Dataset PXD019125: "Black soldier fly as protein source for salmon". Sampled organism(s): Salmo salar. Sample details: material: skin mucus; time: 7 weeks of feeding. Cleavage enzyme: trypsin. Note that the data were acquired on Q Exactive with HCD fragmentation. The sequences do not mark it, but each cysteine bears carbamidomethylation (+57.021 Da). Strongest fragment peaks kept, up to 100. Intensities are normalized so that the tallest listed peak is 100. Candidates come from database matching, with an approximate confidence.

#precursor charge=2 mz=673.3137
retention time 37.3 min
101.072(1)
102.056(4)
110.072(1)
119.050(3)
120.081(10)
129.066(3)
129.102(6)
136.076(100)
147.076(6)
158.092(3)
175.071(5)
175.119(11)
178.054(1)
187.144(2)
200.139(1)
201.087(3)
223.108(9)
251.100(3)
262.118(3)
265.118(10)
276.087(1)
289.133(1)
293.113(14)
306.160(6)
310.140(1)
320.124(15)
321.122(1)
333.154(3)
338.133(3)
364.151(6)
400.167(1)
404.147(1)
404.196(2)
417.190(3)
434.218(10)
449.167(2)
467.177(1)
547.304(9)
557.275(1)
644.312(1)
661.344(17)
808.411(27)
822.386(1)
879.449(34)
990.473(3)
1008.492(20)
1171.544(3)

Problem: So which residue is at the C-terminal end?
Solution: The residue is arginine (R).

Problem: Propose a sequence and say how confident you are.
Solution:
1) SSYEAFNIQMR	99%

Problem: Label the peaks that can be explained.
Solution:
101.072 → imm Q
102.056 → imm E
120.081 → imm F
136.076 → imm Y
147.076 → a(2)
158.092 → y(1)-NH3
175.071 → b(2)
175.119 → y(1)
201.087 → EA internal
223.108 → SY-CO internal
251.100 → SY internal
262.118 → FN internal
265.118 → YE-CO internal
289.133 → y(2)-NH3
293.113 → YE internal
306.160 → y(2)
310.140 → a(3)
320.124 → b(3)-H2O
333.154 → AFN internal
338.133 → b(3)
364.151 → YEA internal
417.190 → y(3)-NH3
434.218 → y(3)
449.167 → b(4)-H2O
467.177 → b(4)
547.304 → y(4)
644.312 → y(5)-NH3
661.344 → y(5)
808.411 → y(6)
879.449 → y(7)
990.473 → y(8)-H2O
1008.492 → y(8)
1171.544 → y(9)

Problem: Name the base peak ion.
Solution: You are looking at imm Y at m/z 136.076, which corresponds to the immonium ion of tyrosine.